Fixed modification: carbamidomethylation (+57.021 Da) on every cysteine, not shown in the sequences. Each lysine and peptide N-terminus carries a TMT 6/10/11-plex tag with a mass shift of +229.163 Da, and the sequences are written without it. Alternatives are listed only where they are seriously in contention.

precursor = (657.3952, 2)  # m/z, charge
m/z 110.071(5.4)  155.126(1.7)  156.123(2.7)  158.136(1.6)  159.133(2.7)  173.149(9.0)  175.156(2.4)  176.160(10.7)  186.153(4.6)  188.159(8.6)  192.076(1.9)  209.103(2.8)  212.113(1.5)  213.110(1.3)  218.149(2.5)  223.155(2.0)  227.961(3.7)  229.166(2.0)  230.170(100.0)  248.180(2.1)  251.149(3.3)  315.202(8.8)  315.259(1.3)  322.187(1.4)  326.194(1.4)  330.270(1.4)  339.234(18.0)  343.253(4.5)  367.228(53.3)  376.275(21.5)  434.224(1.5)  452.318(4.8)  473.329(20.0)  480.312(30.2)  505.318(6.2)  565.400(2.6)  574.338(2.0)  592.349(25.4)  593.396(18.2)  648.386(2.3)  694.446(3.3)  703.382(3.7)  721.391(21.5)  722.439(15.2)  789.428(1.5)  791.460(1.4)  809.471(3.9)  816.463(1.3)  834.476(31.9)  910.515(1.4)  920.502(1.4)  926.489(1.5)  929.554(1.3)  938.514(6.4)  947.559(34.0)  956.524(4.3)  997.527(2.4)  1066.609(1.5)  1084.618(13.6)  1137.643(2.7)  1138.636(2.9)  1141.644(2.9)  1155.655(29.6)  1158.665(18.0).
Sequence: HLLESEK
Probability correct: 0.99
Modifications: only the fixed ones; Monoisotopic mass: 1312.7756 Da; Error: +0.2 ppm; Matched intensity: 69%; Backbone bonds with an ion: 6 of 6
Assigned peaks: 230.170 = tag ion; 367.228 = b1; 947.559 = y6; 834.476 = y5; 480.312 = b2; 592.349 = y3; 376.275 = y1; 721.391 = y4; 593.396 = b3; 339.234 = a1; 722.439 = b4; 938.514 = b6; 505.318 = y2; 110.071 = Imm-H; 452.318 = a2; 809.471 = b5; 703.382 = y4-H2O; 694.446 = a4; 565.400 = a3; 648.386 = precursor-H2O^2+; 574.338 = y3-H2O; 910.515 = a6; 920.502 = b6-H2O; 791.460 = b5-H2O; 816.463 = y5-H2O; 929.554 = y6-H2O

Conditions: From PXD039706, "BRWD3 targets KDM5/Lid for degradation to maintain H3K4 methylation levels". In terms of species, the sample is from Drosophila melanogaster. Sample details: material: embryos; time: 18-24 h after egg laying; extract: anti-HA immunoprecipitation; mixed conditions: BRWD3-HA IP and Oregon-R control IP, 3 replicates each. Enzyme: trypsin. Spectra were recorded on Orbitrap Fusion using HCD fragmentation.